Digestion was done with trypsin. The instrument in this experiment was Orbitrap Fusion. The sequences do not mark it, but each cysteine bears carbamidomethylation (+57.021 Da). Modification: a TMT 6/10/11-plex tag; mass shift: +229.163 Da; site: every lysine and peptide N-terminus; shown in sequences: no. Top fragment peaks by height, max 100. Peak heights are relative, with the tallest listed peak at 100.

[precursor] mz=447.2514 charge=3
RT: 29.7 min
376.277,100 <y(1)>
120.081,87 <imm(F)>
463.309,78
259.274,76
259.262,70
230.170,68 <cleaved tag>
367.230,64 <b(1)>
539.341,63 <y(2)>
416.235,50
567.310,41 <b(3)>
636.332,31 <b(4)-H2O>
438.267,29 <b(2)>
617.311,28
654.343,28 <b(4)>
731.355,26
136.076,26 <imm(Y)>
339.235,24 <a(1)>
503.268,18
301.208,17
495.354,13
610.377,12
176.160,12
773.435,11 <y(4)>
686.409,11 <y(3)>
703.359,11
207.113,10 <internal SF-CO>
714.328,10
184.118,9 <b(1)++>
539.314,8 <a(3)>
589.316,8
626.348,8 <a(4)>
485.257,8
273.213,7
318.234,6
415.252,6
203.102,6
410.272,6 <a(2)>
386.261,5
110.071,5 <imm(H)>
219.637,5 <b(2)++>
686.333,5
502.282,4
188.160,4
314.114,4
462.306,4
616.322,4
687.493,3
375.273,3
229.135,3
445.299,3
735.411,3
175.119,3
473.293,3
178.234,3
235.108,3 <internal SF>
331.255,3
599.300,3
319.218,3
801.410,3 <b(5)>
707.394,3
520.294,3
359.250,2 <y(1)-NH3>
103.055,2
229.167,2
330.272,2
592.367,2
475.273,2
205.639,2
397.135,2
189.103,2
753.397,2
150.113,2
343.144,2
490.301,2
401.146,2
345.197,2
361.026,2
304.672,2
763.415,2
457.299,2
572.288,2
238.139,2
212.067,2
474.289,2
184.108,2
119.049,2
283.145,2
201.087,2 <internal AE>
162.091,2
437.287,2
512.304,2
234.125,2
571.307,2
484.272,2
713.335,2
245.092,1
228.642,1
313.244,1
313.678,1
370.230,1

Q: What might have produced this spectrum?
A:
1. HAESFYK, firm

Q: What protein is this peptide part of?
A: Uncharacterized protein YaaC (yaaC, P37526), residues 51 to 57.

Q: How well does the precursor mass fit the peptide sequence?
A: Error -1.1 ppm vs. calculated m/z 447.2519.